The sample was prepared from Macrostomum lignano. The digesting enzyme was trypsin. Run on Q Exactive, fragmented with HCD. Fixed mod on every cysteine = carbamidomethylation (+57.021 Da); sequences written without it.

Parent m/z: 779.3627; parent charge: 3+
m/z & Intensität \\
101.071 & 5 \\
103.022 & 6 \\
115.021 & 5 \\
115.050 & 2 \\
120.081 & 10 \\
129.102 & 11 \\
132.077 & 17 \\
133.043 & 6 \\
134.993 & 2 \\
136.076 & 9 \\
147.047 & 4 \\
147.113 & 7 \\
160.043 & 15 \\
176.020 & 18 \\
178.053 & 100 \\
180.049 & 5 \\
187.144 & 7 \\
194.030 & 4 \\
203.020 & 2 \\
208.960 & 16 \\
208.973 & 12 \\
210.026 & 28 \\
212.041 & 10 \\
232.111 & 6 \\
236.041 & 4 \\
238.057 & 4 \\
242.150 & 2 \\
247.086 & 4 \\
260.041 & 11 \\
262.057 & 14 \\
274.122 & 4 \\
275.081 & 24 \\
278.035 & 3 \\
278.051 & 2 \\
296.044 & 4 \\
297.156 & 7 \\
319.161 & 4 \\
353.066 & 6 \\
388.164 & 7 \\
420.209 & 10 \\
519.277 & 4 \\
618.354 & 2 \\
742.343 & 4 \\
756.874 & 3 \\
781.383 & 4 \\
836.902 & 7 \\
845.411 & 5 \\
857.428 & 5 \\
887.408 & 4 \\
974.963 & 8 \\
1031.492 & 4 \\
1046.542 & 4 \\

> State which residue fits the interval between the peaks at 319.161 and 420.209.
The difference is 101.048, which corresponds to threonine (T), residue mass 101.048.

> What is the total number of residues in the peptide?
A total of 21 residues.

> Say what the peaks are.
y1 +K 147.113, y3 +GD 319.161, y4 +T 420.209, y5 +V 519.277, y10 1046.542, y15++ 781.383, y16++ +Q 845.411, y18++ +CV 974.963, b2 +NC 275.081, b3 +I 388.164, y1-H2O 129.102, y16-NH3++ 836.902, a2 247.086, Q immonium 101.071, C(cam) immonium 133.043

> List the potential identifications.
* NCICVQNSAGWGKNEVVTGDK: 99%

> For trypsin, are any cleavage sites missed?
1, C-terminal to K13.